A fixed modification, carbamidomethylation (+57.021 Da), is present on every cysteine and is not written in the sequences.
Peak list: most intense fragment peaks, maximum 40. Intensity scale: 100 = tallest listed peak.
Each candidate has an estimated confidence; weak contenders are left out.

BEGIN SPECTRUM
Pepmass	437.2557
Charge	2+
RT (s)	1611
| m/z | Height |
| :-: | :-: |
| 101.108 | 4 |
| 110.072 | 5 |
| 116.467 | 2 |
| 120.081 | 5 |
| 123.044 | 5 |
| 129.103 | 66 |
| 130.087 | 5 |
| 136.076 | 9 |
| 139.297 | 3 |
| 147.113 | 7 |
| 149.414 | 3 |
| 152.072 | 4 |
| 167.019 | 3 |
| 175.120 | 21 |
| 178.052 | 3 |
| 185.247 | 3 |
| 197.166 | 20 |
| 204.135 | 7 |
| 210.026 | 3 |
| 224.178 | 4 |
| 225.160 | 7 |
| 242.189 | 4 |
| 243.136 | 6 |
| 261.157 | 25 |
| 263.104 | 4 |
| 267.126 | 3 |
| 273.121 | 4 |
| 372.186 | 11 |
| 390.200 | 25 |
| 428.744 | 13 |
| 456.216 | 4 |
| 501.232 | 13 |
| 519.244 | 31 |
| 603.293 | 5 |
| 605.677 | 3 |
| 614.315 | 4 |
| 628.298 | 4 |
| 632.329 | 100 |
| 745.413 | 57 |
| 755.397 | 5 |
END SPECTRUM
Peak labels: 147.113 is y1 +K; 261.157 is y2 +N; 390.200 is y3 +E; 519.244 is y4 +E; 632.329 is y5 +I; 745.413 is y6 +L; 242.189 is b2 +KL; 129.103 is y1-H2O; 130.087 is y1-NH3; 372.186 is y3-H2O; 501.232 is y4-H2O; 614.315 is y5-H2O; 224.178 is b2-H2O; 225.160 is b2-NH3; 101.108 is a1; 428.744 is precursor-NH3(2+); 243.136 is internal IE
Interpretation: KLIEENK (low); alternatively KILEENK (low)
Leucine and isoleucine cannot be told apart here.
Neutral mass: 872.497 Da

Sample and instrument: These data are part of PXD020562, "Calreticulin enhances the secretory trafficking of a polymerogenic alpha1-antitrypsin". This one is from Homo sapiens. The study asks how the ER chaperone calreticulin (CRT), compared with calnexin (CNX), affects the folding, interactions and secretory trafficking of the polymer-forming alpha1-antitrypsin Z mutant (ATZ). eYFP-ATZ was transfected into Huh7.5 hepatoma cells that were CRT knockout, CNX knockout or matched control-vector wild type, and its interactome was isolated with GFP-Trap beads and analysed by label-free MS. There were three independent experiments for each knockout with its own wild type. Sample conditions: strain: Huh7.5; material: hepatoma cells; treatment: transfected with eYFP-ATZ; extract: GFP-Trap pull-down of eYFP-ATZ. Proteolysis: trypsin. Tandem mass spectra were obtained by HCD.